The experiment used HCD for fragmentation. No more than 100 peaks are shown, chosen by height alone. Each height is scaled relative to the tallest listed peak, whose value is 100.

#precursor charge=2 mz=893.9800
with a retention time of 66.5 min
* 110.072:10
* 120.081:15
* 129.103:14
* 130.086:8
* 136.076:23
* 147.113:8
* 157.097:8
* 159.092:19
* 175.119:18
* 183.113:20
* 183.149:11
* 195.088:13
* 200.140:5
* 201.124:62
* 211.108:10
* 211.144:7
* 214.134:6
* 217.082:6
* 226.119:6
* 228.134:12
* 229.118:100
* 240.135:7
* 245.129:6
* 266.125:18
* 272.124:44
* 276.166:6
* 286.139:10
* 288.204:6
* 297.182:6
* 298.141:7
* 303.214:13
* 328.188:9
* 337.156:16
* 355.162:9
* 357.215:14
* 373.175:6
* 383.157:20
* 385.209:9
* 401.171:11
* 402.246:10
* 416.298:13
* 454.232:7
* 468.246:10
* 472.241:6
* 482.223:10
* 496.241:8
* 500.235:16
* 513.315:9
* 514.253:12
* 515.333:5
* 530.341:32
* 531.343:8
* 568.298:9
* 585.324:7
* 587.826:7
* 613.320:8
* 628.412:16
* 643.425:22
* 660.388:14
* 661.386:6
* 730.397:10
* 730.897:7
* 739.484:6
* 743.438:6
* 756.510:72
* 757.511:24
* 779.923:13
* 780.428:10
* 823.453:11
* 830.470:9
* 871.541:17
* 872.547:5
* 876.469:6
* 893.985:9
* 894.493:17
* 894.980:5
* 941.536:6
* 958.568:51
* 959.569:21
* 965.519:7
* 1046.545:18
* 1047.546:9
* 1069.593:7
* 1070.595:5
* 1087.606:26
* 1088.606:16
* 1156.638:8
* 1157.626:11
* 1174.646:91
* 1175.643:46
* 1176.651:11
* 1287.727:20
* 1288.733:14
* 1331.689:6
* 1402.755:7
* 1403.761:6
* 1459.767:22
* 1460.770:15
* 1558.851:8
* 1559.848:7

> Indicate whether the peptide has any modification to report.
None to report.

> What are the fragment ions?
ion	m/z
b2	229.12
y10	1174.65
y6	756.51
a2	201.12
y8	958.57
y10 isotope	1175.64
int(VGD)	272.12
y4	530.34
y9	1087.61
y6 isotope	757.51
y13	1459.77
y5	643.43
y8 isotope	959.57
y11	1287.73
precursor++ isotope	894.49
y7	871.54
b5	500.24
y9 isotope	1088.61
y13 isotope	1460.77
y11 isotope	1288.73
y1-H2O	129.10
a4	357.22
y2	303.21
y3	416.30
y14++	779.92
int(LN)	228.13
y10-NH3	1157.63
y10 2nd isotope	1176.65
b5-H2O	482.22
y14++ isotope	780.43
y13++	730.40
int(EVG)	286.14
b2-H2O	211.11
b4	385.21
y4-NH3	513.32
b3	328.19
precursor++	893.99
y1	147.11
y4 isotope	531.34
y14	1558.85
b6	613.32
y1-NH3	130.09
y10-H2O	1156.64
int(VG)	157.10
y10++	587.83
a6	585.32
y12	1402.76
y13++ isotope	730.90
y9-H2O	1069.59
y14 isotope	1559.85
y8-NH3	941.54
y6-NH3	739.48
a5	472.24
int(SE)	217.08
int(GDIS)	373.18
y12 isotope	1403.76
int(LN-CO)	200.14
y9-H2O isotope	1070.60
y7 isotope	872.55

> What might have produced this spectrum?
VEVGDISESDLLNLRK (confidence 99%)